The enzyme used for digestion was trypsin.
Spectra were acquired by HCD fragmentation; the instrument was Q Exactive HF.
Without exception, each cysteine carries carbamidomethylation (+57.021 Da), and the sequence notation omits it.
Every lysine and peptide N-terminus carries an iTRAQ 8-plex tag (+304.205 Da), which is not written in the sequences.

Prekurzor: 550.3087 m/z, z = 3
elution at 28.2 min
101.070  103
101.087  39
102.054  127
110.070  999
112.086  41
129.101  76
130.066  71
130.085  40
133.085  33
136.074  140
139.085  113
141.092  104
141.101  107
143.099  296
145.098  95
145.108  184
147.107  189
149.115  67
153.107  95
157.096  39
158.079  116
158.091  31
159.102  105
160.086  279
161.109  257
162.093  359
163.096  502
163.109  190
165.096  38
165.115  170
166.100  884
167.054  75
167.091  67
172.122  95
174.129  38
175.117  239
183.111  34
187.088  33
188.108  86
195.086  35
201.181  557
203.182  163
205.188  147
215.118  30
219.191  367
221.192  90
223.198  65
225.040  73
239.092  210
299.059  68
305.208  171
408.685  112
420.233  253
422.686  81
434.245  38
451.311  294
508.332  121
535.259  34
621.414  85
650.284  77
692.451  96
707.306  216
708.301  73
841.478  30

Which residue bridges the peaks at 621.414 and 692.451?
The difference is 71.037, which corresponds to alanine (A), residue mass 71.037.

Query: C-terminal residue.
That is lysine (K).

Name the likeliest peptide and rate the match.
* DN(deam)DGHLALGK	secure

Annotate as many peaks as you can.
110.070  imm. H
305.208  cleaved tag
420.233  b1
422.686  b5++
451.311  y1
508.332  y2
535.259  b2
621.414  y3
650.284  b3
692.451  y4
707.306  b4